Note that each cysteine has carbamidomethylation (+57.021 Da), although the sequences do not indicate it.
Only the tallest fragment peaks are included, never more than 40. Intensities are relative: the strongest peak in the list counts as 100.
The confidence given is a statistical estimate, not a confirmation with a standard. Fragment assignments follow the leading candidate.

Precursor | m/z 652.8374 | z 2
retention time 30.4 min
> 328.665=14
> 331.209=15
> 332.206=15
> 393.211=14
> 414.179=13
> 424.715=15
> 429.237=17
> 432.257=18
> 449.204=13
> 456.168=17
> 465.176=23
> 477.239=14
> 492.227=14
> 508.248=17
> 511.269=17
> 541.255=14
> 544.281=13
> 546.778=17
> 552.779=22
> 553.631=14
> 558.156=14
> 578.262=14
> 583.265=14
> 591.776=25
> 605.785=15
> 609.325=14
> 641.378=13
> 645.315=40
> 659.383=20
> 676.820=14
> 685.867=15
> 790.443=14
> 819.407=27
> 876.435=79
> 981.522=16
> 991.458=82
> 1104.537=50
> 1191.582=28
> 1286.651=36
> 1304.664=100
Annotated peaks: 331.209 [y3] | 432.257 [y4] | 659.383 [y6] | 819.407 [y7] | 876.435 [y8] | 991.458 [y9] | 1104.537 [y10] | 552.779 [y10^2+] | 1191.582 [y11] | 429.237 [b4] | 641.378 [y6-18] | 1304.664 [parent]
Candidates, best first:
* LSLDGCQVTGVR (99%)
Modified residues: only the fixed ones; Chemical formula: C53H93N17O19S; Calculated monoisotopic mass: 1303.6554 Da; Precursor error: +3.7 ppm; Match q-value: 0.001; Cleavage: one end was not made by the enzyme; Order not shown by the fragments: Q7-V8, G10-R12

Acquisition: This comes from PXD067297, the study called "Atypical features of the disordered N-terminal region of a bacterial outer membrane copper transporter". Sample origin: Caulobacter vibrioides NA1000. Recorded for this sample: strain: NA1000; medium: PYE. The peptides result from digestion with trypsin. Instrument for these spectra: timsTOF Pro.